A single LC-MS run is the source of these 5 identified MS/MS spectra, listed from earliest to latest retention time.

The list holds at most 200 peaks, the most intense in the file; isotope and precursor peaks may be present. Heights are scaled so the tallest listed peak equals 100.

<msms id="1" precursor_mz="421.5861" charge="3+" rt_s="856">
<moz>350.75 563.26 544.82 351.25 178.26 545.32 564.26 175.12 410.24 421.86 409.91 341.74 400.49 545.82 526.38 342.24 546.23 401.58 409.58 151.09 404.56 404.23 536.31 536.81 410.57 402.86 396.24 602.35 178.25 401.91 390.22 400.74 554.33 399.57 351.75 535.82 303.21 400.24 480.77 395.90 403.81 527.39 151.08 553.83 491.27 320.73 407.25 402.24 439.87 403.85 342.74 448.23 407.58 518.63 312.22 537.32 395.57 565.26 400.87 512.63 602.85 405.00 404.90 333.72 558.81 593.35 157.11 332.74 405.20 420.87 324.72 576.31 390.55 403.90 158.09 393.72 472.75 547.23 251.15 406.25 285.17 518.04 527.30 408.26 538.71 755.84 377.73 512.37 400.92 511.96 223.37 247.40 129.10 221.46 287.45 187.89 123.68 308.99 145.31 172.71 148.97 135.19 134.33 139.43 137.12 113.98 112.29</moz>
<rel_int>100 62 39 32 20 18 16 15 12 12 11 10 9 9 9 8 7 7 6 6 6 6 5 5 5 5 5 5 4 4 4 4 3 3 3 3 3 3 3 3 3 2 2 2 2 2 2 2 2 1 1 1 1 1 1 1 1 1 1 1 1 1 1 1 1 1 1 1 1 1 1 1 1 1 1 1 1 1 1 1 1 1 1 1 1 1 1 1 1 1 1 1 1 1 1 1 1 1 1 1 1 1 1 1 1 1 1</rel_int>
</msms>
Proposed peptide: RQYDKLRKR (confidence 99%)
PTMs: none
Molecular formula: C54H95N21O14
Calculated mass: 1261.7367 Da
Matched intensity: 63%
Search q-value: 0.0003
From protein: Tubulin gamma-1 chain (TUBG1, P23258)
Stretches of unproven order: K5-R7
Assignments: 175.12 y1, 303.21 y2, 350.75 y5++, 553.83 y8++, 285.17 b2, 448.23 b3, 563.26 b4, 480.77 b7++, 544.82 b8++, 157.11 y1-H2O, 158.09 y1-NH3, 342.24 y5-NH3++, 546.23 b4-NH3, 393.72 b6-H2O++, 535.82 b8-H2O++, 536.31 b8-NH3++, 526.38 internal KLRK, 342.74 y5-NH3++ iso1, 351.25 y5++ iso1, 351.75 y5++ iso2, 527.39 internal KLRK iso1, 536.81 b8-NH3++ iso1, 537.32 b8-NH3++ iso2, 545.32 b8++ iso1, 545.82 b8++ iso2, 547.23 b4-NH3 iso1, 564.26 b4 iso1, 565.26 b4 iso2

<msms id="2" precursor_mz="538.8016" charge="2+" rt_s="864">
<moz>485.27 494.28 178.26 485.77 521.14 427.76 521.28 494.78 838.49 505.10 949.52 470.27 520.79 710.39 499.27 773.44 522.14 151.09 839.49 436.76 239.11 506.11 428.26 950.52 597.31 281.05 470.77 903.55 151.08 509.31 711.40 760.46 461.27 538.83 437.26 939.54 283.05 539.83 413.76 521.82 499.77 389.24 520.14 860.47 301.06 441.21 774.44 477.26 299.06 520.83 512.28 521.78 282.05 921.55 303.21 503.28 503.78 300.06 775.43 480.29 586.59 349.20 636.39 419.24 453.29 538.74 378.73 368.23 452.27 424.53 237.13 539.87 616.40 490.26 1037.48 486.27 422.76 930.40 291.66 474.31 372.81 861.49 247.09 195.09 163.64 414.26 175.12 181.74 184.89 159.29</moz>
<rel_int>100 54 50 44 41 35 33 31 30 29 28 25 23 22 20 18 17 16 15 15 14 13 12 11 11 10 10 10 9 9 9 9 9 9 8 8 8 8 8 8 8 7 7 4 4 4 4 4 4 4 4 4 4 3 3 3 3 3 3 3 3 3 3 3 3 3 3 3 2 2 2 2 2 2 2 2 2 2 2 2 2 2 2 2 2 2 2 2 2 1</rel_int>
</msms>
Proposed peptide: HTKIRHVDA (confidence 99%)
PTMs: none
Molecular formula: C46H77N17O13
Calculated mass: 1075.5887 Da
Matched intensity: 47%
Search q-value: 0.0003
Stretches of unproven order: H6-V7
Assignments: 441.21 y4, 597.31 y5, 710.39 y6, 838.49 y7, 939.54 y8, 470.27 y8++, 239.11 b2, 480.29 b4, 636.39 b5, 436.76 b7++, 494.28 b8++, 461.27 y8-H2O++, 349.20 b3-H2O, 427.76 b7-H2O++, 485.27 b8-H2O++, 237.13 internal HV, 428.26 b7-H2O++ iso1, 437.26 b7++ iso1, 470.77 y8++ iso1, 485.77 b8-H2O++ iso1, 494.78 b8++ iso1, 711.40 y6 iso1, 839.49 y7 iso1

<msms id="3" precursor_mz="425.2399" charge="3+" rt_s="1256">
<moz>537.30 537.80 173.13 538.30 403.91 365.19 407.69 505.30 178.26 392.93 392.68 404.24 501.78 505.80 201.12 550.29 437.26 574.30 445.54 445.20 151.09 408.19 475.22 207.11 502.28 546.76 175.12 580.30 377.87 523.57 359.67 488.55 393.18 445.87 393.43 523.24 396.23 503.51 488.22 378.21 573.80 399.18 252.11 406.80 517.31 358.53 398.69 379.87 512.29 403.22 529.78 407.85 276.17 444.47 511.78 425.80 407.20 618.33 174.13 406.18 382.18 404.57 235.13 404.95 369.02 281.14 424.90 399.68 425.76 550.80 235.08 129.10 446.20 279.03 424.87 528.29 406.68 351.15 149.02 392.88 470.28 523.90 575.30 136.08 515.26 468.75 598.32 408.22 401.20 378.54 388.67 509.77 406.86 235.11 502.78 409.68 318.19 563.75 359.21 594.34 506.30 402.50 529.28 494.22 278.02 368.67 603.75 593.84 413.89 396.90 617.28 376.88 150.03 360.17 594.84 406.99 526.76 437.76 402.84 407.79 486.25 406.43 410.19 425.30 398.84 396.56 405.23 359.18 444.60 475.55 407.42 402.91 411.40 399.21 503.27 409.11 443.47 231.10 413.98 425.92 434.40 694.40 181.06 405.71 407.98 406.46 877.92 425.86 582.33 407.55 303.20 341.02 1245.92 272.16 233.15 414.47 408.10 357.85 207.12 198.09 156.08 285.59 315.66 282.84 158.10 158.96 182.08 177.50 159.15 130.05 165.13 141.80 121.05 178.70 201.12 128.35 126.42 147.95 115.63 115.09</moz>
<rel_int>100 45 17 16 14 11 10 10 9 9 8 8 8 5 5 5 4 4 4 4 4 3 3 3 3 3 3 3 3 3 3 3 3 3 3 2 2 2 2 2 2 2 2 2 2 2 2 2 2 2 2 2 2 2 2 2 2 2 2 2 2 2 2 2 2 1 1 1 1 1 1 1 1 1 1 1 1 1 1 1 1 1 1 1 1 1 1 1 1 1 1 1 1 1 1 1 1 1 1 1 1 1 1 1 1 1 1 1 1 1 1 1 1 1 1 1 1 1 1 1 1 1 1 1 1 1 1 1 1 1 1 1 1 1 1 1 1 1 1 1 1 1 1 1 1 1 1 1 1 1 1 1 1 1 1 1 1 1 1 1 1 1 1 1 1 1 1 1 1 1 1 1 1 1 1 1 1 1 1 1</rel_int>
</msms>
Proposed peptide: SLAERPKGM(ox)IR (confidence 90%)
PTMs: oxidation on M9
Molecular formula: C53H96N18O16S
Calculated mass: 1272.6972 Da
Matched intensity: 55%
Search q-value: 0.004
From protein: Neuron navigator 1 (NAV1, Q8NEY1)
Stretches of unproven order: P6-I10
Assignments: 175.12 y1, 359.21 y6++, 437.26 y7++, 501.78 y8++, 537.30 y9++, 358.53 y9+++, 593.84 y10++, 396.23 y10+++, 201.12 b2, 272.16 b3, 401.20 b4, 505.30 y9-CH4SO++, 528.29 y9-H2O++, 173.13 a2, 403.91 precursor-CH4SO+++, 174.13 a2 iso1, 396.56 y10+++ iso1, 396.90 y10+++ iso2, 404.24 precursor-CH4SO+++ iso1, 404.57 precursor-CH4SO+++ iso2, 437.76 y7++ iso1, 502.28 y8++ iso1, 502.78 y8++ iso2, 505.80 y9-CH4SO++ iso1, 506.30 y9-CH4SO++ iso2, 537.80 y9++ iso1, 538.30 y9++ iso2, 594.34 y10++ iso1, 594.84 y10++ iso2

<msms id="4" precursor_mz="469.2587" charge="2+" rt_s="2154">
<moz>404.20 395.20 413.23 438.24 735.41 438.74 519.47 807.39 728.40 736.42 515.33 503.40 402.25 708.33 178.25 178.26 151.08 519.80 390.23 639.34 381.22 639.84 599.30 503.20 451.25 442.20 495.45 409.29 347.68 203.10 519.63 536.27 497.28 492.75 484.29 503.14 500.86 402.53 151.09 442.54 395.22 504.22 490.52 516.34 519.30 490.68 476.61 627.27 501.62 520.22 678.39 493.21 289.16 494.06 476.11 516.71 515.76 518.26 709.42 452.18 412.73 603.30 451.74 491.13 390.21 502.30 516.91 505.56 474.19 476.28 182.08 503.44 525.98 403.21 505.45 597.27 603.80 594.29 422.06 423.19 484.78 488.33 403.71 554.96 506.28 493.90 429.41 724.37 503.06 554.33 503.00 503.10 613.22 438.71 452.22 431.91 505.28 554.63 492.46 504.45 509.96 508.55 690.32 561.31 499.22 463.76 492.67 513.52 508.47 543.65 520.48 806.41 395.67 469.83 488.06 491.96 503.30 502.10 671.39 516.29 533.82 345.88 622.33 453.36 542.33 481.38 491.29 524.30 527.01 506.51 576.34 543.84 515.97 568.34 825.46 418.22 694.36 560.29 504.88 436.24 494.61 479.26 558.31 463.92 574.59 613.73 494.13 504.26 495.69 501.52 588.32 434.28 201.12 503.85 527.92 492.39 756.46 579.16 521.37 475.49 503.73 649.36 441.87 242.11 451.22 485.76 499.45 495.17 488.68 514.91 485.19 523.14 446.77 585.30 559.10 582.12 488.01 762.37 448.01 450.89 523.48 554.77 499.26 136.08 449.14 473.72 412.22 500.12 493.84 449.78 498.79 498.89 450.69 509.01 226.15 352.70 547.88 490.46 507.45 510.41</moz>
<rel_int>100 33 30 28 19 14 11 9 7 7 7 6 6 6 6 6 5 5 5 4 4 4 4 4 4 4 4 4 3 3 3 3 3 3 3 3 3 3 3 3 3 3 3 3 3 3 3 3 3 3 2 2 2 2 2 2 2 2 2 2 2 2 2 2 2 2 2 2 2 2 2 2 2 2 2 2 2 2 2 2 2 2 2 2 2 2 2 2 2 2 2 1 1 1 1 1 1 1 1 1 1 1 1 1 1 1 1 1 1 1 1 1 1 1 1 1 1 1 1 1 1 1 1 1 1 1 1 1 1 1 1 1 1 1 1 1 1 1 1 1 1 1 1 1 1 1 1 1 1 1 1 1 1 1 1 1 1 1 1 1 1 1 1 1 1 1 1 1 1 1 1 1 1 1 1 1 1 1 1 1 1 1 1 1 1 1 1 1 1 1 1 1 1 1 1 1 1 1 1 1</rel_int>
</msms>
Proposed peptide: TTGYLLNR (confidence 90%)
PTMs: none
Molecular formula: C41H68N12O13
Calculated mass: 936.5029 Da
Matched intensity: 10%
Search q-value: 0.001
From protein: Creatine kinase S-type, mitochondrial (CKMT2, P17540)
Stretches of unproven order: N7-R8
Assignments: 289.16 y2, 402.25 y3, 515.33 y4, 678.39 y5, 735.41 y6, 203.10 b2, 423.19 b4, 536.27 b5, 649.36 b6, 242.11 b3-H2O, 518.26 b5-H2O, 136.08 imm(Y), 736.42 y6 iso1

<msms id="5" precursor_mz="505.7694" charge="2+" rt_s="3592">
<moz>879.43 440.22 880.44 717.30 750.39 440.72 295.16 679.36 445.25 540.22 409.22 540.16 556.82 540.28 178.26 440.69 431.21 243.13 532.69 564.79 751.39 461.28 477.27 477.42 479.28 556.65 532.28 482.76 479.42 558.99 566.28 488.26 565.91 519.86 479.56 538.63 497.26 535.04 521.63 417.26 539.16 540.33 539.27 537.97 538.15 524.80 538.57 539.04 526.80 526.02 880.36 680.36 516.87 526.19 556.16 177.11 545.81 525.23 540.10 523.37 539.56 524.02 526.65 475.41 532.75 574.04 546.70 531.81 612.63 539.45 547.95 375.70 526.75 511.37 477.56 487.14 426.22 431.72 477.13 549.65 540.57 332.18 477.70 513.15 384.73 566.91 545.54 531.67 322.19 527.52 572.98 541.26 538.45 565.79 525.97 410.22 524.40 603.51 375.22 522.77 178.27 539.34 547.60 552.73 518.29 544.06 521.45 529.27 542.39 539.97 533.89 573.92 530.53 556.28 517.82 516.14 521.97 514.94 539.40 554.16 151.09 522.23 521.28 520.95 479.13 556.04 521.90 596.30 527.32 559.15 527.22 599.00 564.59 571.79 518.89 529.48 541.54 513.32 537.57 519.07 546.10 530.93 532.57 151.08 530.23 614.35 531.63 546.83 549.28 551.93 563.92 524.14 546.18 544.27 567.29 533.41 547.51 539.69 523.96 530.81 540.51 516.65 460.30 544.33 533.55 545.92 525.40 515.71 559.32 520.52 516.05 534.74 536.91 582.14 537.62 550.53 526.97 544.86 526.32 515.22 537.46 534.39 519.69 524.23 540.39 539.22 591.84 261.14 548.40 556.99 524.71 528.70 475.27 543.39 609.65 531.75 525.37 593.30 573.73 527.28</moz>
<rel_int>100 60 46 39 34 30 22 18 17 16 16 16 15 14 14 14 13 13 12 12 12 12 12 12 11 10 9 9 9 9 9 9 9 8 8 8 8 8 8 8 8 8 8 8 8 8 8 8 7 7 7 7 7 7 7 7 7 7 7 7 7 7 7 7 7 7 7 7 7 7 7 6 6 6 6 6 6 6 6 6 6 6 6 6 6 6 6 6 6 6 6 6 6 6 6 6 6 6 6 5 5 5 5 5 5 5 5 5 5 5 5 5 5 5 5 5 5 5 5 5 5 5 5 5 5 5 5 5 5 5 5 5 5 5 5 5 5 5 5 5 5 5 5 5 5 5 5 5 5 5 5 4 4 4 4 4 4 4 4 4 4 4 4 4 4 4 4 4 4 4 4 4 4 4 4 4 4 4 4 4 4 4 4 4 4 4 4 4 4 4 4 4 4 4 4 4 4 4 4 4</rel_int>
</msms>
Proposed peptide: HPPISFAEL (confidence 95%)
PTMs: none
Molecular formula: C48H71N11O13
Calculated mass: 1009.5233 Da
Matched intensity: 26%
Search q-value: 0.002
From protein: Active breakpoint cluster region-related protein (ABR, Q12979)
Stretches of unproven order: H1-I4
Assignments: 261.14 y2, 332.18 y3, 566.28 y5, 445.25 b4, 532.28 b5, 679.36 b6, 750.39 b7, 375.70 b7++, 879.43 b8, 440.22 b8++, 243.13 y2-H2O, 431.21 b8-H2O++, 417.26 a4, 497.26 precursor-NH3++, 431.72 b8-H2O++ iso1, 440.72 b8++ iso1, 567.29 y5 iso1, 680.36 b6 iso1, 751.39 b7 iso1, 880.44 b8 iso1

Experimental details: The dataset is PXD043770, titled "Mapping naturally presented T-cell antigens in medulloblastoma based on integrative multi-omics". The sample material stems from Homo sapiens. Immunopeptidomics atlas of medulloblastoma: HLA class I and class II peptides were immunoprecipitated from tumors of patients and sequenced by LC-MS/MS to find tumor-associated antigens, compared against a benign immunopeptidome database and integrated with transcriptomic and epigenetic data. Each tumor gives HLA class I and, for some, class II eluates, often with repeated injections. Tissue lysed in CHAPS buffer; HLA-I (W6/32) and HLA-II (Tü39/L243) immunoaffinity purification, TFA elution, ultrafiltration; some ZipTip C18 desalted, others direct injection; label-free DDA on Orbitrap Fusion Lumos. Recorded for this sample: material: brain tumor tissue; clinical group: medulloblastoma; extract: HLA class I immunoprecipitation (W6/32). The samples were not digested with a protease. These are CID spectra acquired on Orbitrap Fusion Lumos.